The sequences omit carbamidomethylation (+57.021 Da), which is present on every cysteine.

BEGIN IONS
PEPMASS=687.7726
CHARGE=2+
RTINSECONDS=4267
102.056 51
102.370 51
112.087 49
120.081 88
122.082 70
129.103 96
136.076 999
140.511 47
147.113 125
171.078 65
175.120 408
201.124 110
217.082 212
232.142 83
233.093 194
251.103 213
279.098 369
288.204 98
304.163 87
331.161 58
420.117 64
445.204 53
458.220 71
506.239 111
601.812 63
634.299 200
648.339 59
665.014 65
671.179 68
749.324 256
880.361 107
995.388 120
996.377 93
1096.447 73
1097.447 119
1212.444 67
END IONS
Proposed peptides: {"YDTDMDQAMER": "99%"}
Elemental formula: C54H83N15O23S2
Intensity explained: 64%
Protein: All-trans-retinol 13,14-reductase (RETSAT, Q6NUM9)
Order not shown by the fragments: Y1-D2, A8-M9
Matched peaks: Y immonium = 136.08 | y1 = 175.12 | b2 = 279.10 | y6 = 749.32 | a2 = 251.10 | internal DT = 217.08 | y5 = 634.30 | y8 = 995.39 | y4 = 506.24 | y7 = 880.36 | y2 = 304.16 | y9 = 1096.45 | E immonium = 102.06 | R-NH3 immonium = 112.09

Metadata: The sample originates from Homo sapiens. Conditions of this sample: method: Q Exactive, LC-MS/MS. The data were collected using HCD fragmentation.